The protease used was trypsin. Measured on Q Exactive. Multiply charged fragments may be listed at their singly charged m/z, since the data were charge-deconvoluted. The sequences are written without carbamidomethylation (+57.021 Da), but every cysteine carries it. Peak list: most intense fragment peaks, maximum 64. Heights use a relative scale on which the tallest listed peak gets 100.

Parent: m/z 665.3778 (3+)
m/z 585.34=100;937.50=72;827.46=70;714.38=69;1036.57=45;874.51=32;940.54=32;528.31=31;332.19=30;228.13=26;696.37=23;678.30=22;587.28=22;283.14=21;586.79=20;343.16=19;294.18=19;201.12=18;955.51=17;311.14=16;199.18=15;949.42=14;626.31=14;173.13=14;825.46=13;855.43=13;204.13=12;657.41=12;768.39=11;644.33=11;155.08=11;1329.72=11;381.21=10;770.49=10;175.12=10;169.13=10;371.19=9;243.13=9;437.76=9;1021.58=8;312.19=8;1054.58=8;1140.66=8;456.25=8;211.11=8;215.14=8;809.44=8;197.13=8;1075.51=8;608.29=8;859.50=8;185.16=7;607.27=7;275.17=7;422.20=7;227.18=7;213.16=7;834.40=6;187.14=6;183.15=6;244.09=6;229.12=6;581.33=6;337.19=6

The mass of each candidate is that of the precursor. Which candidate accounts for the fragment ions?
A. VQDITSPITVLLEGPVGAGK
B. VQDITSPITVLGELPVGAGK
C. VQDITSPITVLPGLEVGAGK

Option A.

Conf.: 0.99
Annotation: 155.08 -> internal GP, 169.13 -> internal PV-CO, 173.13 -> internal TV-CO, 185.16 -> internal VL-CO, 187.14 -> internal IT-CO, 197.13 -> internal PV, 199.18 -> internal LL-CO, 201.12 -> internal TV, 204.13 -> y2, 211.11 -> b2-NH3, 213.16 -> internal VL, 215.14 -> internal IT, 227.18 -> internal LL, 228.13 -> b2, 229.12 -> internal DI, 243.13 -> internal LE, 244.09 -> internal QD, 275.17 -> y3, 294.18 -> internal PIT-H2O, 312.19 -> internal PIT, 332.19 -> y4, 343.16 -> b3, 456.25 -> b4, 528.31 -> y6, 585.34 -> y7, 626.31 -> b6-H2O, 644.33 -> b6, 696.37 -> y8-H2O, 714.38 -> y8, 827.46 -> y9, 937.50 -> b9-H2O, 940.54 -> y10, 955.51 -> b9, 1036.57 -> b10-H2O, 1054.58 -> b10, 1140.66 -> y12